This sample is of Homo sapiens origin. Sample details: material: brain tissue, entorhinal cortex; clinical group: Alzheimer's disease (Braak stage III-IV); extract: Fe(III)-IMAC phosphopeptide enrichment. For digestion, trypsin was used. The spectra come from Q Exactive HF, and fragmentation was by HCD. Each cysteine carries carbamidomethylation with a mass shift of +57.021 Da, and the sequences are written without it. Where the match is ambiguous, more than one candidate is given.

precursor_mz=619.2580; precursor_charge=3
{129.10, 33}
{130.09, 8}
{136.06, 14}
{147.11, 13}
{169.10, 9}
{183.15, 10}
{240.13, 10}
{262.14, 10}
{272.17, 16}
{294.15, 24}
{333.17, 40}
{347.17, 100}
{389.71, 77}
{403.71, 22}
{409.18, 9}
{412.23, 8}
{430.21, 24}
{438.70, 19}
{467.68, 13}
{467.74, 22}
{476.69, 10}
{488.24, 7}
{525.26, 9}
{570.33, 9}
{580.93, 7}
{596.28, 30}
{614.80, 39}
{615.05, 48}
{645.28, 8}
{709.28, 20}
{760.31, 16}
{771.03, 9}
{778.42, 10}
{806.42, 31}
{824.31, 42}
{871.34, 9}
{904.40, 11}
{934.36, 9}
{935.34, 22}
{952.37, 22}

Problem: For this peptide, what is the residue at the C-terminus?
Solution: Residue: lysine (K).

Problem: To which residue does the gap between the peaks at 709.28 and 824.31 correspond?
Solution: Measured gap 115.03 versus residue mass 115.03: a match to aspartate (D).

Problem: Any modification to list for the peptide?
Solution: Yes, as follows: phosphorylation on S6 and oxidation on M15.

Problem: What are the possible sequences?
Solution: ASRDPS[Phospho]PIQDGNEDM[Oxidation]K
Estimated confidence: firm

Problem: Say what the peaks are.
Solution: y1-H2O (129.10), y1-NH3 (130.09), y1 (147.11), y2 (294.15), b7-H3PO4++ (347.17), b8-H3PO4++ (403.71), y3 (409.18), b4 (430.21), y8-H2O++ (467.68), b9-H3PO4++ (467.74), y8++ (476.69), b10-H3PO4++ (525.26), b6-H3PO4 (596.28), y6-CH4SO (645.28), y6 (709.28), y7-CH4SO (760.31), b8-H3PO4 (806.42), y7 (824.31), b8 (904.40), y8-H2O (934.36), y8-NH3 (935.34), y8 (952.37)

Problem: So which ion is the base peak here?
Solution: m/z 347.17, ion b7-H3PO4++, the first 7 residues (ASRDPSP), charge 2+ after loss of phosphoric acid.

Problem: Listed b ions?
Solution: b4 and b8.